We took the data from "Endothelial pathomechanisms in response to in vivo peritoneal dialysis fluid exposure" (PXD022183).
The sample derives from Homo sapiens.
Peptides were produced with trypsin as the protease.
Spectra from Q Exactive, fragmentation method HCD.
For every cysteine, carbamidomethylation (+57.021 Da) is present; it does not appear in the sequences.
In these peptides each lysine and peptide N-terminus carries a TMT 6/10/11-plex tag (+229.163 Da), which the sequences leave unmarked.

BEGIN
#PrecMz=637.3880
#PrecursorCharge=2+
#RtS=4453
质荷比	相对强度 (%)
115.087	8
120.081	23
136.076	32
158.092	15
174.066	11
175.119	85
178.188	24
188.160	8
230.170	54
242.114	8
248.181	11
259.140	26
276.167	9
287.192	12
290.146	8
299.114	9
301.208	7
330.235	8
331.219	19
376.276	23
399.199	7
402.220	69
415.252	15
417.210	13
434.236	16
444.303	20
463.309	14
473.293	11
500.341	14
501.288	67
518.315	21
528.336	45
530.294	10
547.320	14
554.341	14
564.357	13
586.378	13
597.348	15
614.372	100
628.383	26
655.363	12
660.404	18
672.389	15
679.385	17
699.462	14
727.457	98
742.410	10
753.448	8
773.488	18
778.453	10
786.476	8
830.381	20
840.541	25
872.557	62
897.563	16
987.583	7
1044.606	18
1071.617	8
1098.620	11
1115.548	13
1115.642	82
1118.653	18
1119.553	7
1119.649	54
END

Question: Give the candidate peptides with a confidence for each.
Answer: {"GDVILIGTTR": "99%"}

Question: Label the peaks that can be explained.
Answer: {"158.09": "y1-NH3", "175.12": "y1", "230.17": "cleaved tag", "259.14": "y2-NH3", "276.17": "y2", "287.19": "b1", "402.22": "b2", "417.21": "y4-NH3", "434.24": "y4", "473.29": "a3", "501.29": "b3", "530.29": "y5-NH3", "547.32": "y5", "586.38": "a4", "614.37": "b4", "628.38": "p-H2O++", "660.40": "y6", "699.46": "a5", "727.46": "b5", "773.49": "y7", "840.54": "b6", "872.56": "y8", "897.56": "b7", "987.58": "y9"}

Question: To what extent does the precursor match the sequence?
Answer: m/z calculated: 637.3875. Resulting error: +0.8 ppm.

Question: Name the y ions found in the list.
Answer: y1, y2, y4, y5, y6, y7, y8 and y9.

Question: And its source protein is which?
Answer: Echinoderm microtubule-associated protein-like 1 (EML1, O00423), residues 514 to 523.